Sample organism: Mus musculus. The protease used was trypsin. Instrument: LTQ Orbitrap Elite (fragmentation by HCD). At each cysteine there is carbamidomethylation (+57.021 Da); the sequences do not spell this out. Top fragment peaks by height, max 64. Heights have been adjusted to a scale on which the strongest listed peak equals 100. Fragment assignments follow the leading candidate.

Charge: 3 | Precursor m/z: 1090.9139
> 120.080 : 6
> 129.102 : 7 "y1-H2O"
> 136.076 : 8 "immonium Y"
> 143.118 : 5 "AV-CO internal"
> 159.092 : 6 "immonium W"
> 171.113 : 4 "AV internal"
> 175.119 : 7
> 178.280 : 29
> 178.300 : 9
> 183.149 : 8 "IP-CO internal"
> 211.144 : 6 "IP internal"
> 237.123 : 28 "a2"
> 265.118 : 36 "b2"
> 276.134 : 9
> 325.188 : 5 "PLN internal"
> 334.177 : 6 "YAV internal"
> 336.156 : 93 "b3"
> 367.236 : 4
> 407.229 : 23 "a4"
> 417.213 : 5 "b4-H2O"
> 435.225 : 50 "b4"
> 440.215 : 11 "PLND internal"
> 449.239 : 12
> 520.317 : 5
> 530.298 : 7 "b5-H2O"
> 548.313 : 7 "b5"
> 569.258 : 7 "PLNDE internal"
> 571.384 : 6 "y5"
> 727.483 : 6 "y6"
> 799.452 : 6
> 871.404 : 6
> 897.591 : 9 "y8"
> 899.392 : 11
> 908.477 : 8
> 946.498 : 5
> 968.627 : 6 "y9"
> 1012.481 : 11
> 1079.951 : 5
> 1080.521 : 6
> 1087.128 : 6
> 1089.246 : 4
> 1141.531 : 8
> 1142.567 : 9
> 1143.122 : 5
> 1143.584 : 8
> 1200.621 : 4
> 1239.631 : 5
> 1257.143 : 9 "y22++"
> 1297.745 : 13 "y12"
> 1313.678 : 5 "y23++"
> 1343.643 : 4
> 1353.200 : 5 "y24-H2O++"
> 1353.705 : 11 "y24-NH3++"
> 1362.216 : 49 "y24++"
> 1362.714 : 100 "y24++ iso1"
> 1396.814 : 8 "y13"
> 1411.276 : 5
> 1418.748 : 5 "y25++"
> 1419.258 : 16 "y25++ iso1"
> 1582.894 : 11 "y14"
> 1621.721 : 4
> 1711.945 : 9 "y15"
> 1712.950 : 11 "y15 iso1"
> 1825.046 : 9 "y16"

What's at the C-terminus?
The residue is lysine (K).

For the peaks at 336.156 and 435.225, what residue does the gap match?
Peak-to-peak difference 99.069; matches valine (V), residue mass 99.068.

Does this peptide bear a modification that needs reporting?
None to report.

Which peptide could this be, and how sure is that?
TYAVIPLNDECGIIEWVNNTAGLRPILTK (near certain, 99%)

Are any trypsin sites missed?
There are none.

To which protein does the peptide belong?
Serine/threonine-protein kinase ATR (Atr, Q9JKK8), residues 2355 to 2383.

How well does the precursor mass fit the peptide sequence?
That is an error of +2.5 ppm, since the calculated m/z is 1090.9112.